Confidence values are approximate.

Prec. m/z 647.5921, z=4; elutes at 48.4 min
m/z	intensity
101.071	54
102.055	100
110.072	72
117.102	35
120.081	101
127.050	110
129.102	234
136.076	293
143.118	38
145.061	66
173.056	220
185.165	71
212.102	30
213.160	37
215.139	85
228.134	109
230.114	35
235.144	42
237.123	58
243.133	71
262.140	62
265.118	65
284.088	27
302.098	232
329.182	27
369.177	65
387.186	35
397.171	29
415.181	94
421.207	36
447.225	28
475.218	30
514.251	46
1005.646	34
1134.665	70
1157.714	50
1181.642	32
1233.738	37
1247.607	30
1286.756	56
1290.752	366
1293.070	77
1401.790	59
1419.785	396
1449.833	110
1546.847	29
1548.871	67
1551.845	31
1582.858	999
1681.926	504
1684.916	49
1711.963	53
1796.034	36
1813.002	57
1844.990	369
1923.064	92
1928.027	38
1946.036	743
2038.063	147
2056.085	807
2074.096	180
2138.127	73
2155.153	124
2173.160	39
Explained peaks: 262.14: y2 +KD, 1134.67: y9, 1233.74: y10 +V, 1290.75: y11 +G, 1419.79: y12 +E, 1582.86: y13 +Y, 1681.93: y14 +V, 1844.99: y15 +Y, 1946.04: y16 +T, 2074.10: y17 +Q, 2173.16: y18 +V, 173.06: b2 +GD, 302.10: b3 +E, 415.18: b4 +L, 514.25: b5 +V, 1401.79: y12-H2O, 1928.03: y16-H2O, 2056.09: y17-H2O, 2155.15: y18-H2O, 284.09: b3-H2O, 397.17: b4-H2O, 145.06: a2, 387.19: a4, 185.17: int LV-CO, 212.10: int QT-H2O, 213.16: int LV, 215.14: int EL-CO, 228.13: int VQ, 230.11: int QT, 237.12: int TY-CO, 243.13: int EL, 265.12: int TY, 329.18: int VQT, 101.07: imm Q, 102.06: imm E, 120.08: imm F, 136.08: imm Y
Putative peptide: GDELVQTYVYEGVEAKRIFKKD
Est. probability: 99%
Modifications: none
Precursor mass error: +2.4 ppm
Matched intensity: 80%
Bonds covered: 13 of 21
Protein match: Fatty acid-binding protein, intestinal (FABP2, P12104)
Residues: 111-132
Species: Homo sapiens
Residues whose order the peaks leave open: G1-D2, E14-K20, K21-D22

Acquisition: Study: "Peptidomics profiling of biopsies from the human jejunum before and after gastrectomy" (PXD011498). Species of origin: Homo sapiens. Conditions of this sample: material: jejunum biopsy tissue; extract: peptides, guanidine HCl homogenate, acetonitrile precipitation, HLB solid phase extraction, reduced and alkylated. Proteolytic digestion was not part of the sample preparation. Source instrument: Q Exactive.